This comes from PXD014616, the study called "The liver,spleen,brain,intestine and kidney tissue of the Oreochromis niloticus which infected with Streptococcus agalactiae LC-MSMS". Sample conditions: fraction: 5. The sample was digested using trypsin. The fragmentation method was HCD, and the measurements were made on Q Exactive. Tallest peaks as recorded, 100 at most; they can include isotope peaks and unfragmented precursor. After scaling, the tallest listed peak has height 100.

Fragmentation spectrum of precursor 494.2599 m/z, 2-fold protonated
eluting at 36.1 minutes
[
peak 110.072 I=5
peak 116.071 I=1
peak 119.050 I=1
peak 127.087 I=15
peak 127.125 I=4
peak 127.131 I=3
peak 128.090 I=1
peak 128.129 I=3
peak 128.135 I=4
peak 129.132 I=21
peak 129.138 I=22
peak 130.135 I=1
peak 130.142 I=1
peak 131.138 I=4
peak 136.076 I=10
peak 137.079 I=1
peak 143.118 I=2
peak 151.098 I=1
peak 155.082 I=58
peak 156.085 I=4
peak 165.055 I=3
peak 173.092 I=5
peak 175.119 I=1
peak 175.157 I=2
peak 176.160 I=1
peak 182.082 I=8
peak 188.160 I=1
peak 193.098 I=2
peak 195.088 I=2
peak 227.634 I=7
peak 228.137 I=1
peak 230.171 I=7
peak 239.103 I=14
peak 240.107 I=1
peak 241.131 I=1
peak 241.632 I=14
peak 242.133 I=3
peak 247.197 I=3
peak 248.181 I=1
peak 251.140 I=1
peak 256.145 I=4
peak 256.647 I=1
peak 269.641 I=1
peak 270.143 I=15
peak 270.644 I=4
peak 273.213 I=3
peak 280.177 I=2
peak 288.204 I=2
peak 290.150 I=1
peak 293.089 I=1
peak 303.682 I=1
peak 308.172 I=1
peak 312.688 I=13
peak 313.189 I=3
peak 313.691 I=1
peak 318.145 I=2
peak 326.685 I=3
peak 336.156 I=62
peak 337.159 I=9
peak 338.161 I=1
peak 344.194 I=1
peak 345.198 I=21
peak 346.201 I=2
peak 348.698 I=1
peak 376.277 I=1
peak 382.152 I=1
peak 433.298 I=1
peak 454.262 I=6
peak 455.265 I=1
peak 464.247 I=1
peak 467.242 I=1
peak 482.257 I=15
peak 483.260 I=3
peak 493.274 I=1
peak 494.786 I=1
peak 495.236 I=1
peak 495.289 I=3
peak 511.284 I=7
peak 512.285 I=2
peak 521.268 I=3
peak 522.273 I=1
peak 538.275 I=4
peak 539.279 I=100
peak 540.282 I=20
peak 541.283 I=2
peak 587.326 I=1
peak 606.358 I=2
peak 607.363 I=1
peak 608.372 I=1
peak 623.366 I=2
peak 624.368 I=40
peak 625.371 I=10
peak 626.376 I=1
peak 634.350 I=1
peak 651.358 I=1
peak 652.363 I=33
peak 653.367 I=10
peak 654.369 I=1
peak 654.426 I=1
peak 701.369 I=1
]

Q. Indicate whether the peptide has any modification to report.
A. Reportable modification: yes; a TMT 6/10/11-plex tag on the N-terminus.

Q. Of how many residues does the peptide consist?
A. 7 residues.

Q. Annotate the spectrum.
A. 539.28 = b3, 336.16 = y3, 155.08 = internal PG, 624.37 = a4, 652.36 = b4, 129.14 = reporter, 129.13 = reporter, 345.20 = b1, 540.28 = b3 13C, 127.09 = internal PG-CO, 482.26 = b2, 239.10 = y2, 625.37 = a4 13C, 653.37 = b4 13C, 136.08 = imm Y, 337.16 = y3 13C, 182.08 = y1, 230.17 = intact tag, 511.28 = a3, 454.26 = a2, 110.07 = imm H, 128.14 = reporter, 131.14 = reporter, 156.09 = internal PG 13C, 127.13 = reporter, 127.13 = reporter, 128.13 = reporter, 521.27 = b3-H2O, 483.26 = b2 13C, 326.69 = b4²⁺, 346.20 = b1 13C, 541.28 = b3 13C2, 318.15 = y3-H2O, 512.29 = a3 13C, 195.09 = internal HG, 240.11 = y2 13C, 626.38 = a4 13C2, 130.14 = reporter, 654.37 = b4 13C2, 338.16 = y3 13C2, 455.27 = a2 13C, 464.25 = b2-H2O, 634.35 = b4-H2O, 128.09 = internal PG-CO 13C, 130.14 = reporter, 308.17 = internal HGI, 522.27 = b3-H2O 13C, 137.08 = imm Y 13C

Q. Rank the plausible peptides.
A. [+229.1629]-DHGIPGY, probability 98%